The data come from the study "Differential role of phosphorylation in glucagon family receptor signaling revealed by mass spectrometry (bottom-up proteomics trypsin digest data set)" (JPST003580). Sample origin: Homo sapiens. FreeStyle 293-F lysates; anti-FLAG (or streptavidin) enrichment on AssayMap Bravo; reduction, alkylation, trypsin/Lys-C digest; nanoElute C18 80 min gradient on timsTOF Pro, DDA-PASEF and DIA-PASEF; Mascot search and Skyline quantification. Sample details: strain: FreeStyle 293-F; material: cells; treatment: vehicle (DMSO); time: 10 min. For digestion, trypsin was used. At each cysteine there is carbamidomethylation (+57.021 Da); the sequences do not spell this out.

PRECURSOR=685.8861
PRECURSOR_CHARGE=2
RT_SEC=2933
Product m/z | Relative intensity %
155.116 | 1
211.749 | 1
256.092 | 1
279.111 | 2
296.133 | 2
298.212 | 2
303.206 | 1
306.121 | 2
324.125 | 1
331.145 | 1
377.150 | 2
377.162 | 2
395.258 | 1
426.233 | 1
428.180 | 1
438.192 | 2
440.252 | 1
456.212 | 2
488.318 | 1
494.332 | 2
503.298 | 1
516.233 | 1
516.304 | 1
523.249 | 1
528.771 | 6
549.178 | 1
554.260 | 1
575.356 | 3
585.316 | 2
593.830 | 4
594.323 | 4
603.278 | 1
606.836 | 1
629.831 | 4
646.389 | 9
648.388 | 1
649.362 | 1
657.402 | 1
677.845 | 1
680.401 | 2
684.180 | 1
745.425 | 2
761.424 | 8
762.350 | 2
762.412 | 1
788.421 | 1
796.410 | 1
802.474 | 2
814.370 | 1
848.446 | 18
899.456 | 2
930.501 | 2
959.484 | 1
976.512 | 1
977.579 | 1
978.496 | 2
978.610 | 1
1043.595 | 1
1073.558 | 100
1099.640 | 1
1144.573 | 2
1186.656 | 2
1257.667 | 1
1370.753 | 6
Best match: LALPQSDASLLSR
ID confidence: secure
Alternative assignments: nothing close
PTMs: none | Molecular formula: C59H103N17O20 | Calculated mass: 1369.7565 Da | Explained intensity: 67% | Protein's organism: Homo sapiens | Measured neutral mass: 1369.758 Da | Order taken from the database: L10-R13
Assignments:
ion	m/z
b3	298.212
b4	395.258
internal-LPQS	426.233
internal-PQSD	428.180
y4	488.318
y10-NH3(2+)	528.771
y5	575.356
y11-NH3(2+)	585.316
y11(2+)	593.830
y6	646.389
y7	761.424
b8	796.410
y8	848.446
y9-NH3	959.484
y9	976.512
y10	1073.558
y11	1186.656
y12	1257.667